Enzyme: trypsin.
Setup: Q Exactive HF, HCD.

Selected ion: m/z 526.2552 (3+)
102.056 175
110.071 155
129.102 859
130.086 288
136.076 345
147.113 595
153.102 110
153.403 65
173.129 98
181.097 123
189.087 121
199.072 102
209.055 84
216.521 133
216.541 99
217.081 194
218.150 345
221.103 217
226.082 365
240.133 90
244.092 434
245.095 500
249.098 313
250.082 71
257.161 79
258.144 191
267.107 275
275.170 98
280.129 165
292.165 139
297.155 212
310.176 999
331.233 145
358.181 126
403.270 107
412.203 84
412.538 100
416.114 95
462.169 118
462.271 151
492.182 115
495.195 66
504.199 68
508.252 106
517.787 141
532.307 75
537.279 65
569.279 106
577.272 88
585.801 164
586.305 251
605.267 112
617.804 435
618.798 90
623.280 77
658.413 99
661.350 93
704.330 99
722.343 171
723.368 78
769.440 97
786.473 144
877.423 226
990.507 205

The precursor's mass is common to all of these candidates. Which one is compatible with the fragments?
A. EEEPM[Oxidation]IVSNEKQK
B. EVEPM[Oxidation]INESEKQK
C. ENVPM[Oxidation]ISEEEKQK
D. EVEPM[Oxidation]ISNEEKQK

The answer is C, ENVPM[Oxidation]ISEEEKQK. Count the b and y ions that match: 4 for A, 5 for B, 10 for C and 5 for D.

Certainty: 0.99
Marked peaks: 102.06 (a1+); 129.10 (y1-H2O+); 130.09 (y1-NH3+); 147.11 (y1+); 226.08 (b2-H2O+); 244.09 (b2+); 257.16 (y2-H2O+); 258.14 (y2-NH3+); 275.17 (y2+); 358.18 (PM[Oxidation]I internal); 403.27 (y3+); 412.20 (y10+++); 412.54 (y10+++ isotope); 532.31 (y4+); 537.28 (y9-CH4SO++); 569.28 (y9++); 585.80 (y10-CH4SO++); 617.80 (y10++); 661.35 (y5+); 723.37 (b7-CH4SO+); 877.42 (y7+); 990.51 (y8+)